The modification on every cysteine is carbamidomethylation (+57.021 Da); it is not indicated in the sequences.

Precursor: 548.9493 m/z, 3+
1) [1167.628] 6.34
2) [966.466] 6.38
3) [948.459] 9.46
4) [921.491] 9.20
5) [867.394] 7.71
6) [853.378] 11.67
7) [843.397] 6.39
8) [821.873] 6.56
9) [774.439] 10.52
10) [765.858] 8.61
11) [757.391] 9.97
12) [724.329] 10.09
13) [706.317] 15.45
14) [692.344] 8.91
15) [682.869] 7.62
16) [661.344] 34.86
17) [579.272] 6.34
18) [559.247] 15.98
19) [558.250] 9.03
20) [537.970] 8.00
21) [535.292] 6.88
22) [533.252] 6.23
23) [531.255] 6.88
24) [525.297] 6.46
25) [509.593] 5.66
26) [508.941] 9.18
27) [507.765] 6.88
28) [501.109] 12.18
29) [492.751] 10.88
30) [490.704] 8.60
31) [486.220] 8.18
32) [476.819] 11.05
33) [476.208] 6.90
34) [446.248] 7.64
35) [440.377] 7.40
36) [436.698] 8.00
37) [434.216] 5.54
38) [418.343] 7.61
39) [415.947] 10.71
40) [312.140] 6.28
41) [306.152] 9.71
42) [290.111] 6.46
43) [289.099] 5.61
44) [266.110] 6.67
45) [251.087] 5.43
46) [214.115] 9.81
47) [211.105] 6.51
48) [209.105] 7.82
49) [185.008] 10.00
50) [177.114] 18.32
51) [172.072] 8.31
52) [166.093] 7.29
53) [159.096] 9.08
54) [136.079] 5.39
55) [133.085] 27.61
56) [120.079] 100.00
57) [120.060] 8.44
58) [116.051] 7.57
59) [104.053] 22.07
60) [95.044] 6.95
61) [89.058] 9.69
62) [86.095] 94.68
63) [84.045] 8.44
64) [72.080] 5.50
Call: MSSATVFFILNQMR 0.75
Measured neutral mass: 1643.826 Da
Identified fragments: 434.22 = y3, 661.34 = y5, 921.49 = y7, 1167.63 = y9, 757.39 = y13²⁺, 724.33 = b7, 559.25 = b6-H2O, 706.32 = b7-H2O, 853.38 = b8-H2O, 966.47 = b9-H2O, 72.08 = V immonium, 84.05 = Q-NH3 immonium, 86.10 = L/I immonium, 104.05 = M immonium, 120.08 = F immonium

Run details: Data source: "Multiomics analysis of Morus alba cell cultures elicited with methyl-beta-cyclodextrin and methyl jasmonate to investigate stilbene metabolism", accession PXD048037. Material from Morus alba was analysed. Sample conditions: material: suspension culture cells; extract: total protein, phenol extraction, tryptic digest. Peptides were produced with trypsin as the protease. The spectra come from 6550 iFunnel Q-TOF LC/MS, and fragmentation was by CID.